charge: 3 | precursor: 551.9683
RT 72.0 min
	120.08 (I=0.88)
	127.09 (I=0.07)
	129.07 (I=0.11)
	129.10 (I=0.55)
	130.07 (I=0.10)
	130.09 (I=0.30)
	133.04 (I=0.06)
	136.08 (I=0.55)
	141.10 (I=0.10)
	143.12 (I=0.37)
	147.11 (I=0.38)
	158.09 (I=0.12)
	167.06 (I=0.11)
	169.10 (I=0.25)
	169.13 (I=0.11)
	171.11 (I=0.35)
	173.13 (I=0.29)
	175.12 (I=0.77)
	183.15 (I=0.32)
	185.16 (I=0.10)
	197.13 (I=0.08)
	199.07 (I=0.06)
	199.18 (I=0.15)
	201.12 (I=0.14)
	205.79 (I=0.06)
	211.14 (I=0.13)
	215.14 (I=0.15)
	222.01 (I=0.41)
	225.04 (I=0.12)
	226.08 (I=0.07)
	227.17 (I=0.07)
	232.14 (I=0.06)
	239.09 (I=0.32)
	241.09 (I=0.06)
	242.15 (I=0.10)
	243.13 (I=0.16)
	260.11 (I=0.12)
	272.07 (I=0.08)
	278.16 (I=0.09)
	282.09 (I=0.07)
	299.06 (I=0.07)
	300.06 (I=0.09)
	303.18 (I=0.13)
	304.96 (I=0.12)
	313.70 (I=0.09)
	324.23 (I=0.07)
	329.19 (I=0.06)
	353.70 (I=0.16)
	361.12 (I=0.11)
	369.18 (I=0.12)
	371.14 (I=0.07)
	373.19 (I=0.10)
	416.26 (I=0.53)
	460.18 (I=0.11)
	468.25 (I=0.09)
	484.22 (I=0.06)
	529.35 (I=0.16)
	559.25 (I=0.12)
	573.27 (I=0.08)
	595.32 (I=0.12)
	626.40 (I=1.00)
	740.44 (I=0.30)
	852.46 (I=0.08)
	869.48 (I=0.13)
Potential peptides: {"VAEC(cam)VIIENPLIQR": "99%"}
Precursor error: -5.4 ppm
Explained intensity: 37%
Bonds covered: 10 of 13
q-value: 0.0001
Source protein: Meiosis-specific with OB domain-containing protein (Meiob, Q9D513)
Protein positions: 83-96
Order not fixed by the main ion series: V1-A2, E3-C4
Peak annotations: y1 = 175.12; y2 = 303.18; y3 = 416.26; y4 = 529.35; y5 = 626.40; y5++ = 313.70; y6 = 740.44; y7 = 869.48; b2 = 171.11; b4 = 460.18; b5 = 559.25; y1-NH3 = 158.09; y7-NH3 = 852.46; a2 = 143.12; PLI internal = 324.23; AEC(cam) internal = 361.12; C(cam)VI internal = 373.19; immonium C(cam) = 133.04

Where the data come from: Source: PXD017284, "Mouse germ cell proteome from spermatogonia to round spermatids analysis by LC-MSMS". Origin (species): Mus musculus. Sample conditions: material: male germ cells; fraction: fraction 3. Digestion protease: trypsin. Mass spectrometer: Q Exactive HF. Fragmentation method: HCD.